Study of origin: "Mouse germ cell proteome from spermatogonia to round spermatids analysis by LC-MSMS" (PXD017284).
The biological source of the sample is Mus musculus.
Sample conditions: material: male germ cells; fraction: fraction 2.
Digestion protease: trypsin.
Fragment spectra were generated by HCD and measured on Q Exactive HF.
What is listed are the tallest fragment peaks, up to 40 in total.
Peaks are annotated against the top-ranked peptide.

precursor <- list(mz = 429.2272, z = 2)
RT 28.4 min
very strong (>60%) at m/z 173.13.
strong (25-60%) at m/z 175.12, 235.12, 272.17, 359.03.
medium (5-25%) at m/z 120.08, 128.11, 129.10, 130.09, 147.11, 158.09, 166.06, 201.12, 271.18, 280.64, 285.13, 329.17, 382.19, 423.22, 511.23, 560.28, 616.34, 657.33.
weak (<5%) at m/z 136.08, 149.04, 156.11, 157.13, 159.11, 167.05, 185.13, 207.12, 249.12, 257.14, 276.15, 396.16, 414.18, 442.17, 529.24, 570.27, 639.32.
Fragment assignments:
147.11: y1 +K
276.15: y2 +E
423.22: y3 +F
560.28: y4 +H
280.64: y4++
657.33: y5 +P
329.17: y5++
201.12: b2 +SL
129.10: y1-H2O
130.09: y1-NH3
639.32: y5-H2O
173.13: a2
207.12: internal PH-CO
235.12: internal PH
257.14: internal HF-CO
285.13: internal HF
382.19: internal PHF
396.16: internal HFE-H2O
414.18: internal HFE
511.23: internal PHFE
120.08: imm F
First choice: SLPHFEK
Probability correct: 99%
Runners-up: none
Mods: none
Formula: C40H60N10O11
Monoisotopic mass: 856.4443 Da
Mass error: -5.2 ppm
Precursor neutral mass: 856.440 Da
Order not shown by the fragments: S1-L2